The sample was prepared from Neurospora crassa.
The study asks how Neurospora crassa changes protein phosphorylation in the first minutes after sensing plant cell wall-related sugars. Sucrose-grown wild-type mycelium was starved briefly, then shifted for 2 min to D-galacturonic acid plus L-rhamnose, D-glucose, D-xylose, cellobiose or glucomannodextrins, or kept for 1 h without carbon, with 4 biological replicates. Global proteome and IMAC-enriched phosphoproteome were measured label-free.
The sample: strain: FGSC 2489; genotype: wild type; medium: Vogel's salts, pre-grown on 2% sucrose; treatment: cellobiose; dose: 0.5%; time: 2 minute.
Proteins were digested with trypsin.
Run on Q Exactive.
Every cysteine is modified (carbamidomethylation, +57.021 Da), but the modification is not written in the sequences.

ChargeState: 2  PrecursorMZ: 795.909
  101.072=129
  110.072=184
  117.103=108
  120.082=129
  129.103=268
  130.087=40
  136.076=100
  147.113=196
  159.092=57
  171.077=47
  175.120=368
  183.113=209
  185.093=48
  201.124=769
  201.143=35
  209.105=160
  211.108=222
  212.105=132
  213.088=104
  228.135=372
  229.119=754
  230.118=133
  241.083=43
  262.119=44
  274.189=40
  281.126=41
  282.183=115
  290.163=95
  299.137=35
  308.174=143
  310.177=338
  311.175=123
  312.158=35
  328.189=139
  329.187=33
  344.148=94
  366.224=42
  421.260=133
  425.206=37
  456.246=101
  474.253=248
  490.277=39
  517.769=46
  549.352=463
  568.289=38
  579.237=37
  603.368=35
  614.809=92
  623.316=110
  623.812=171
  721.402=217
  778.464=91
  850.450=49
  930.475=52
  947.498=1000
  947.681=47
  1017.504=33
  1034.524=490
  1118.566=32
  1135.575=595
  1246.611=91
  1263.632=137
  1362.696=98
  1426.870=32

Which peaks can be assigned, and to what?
[(175.120, "y1"), (274.189, "y2"), (421.260, "y3"), (549.352, "y4"), (721.402, "y6"), (850.450, "y7"), (947.498, "y8"), (474.253, "y8^2"), (1034.524, "y9"), (517.769, "y9^2"), (1135.575, "y10"), (568.289, "y10^2"), (1263.632, "y11"), (1362.696, "y12"), (229.119, "b2"), (328.189, "b3"), (456.246, "b4"), (930.475, "y8-NH3"), (1017.504, "y9-NH3"), (1118.566, "y10-NH3"), (1246.611, "y11-NH3"), (623.316, "y11-H2O^2"), (623.812, "y11-NH3^2"), (211.108, "b2-H2O"), (310.177, "b3-H2O"), (201.124, "a2"), (185.093, "internal-SP"), (228.135, "internal-VQ"), (101.072, "imm. Q"), (120.082, "imm. F")]

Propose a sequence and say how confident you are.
{"EVVQTSPEGDKFVR": "secure"}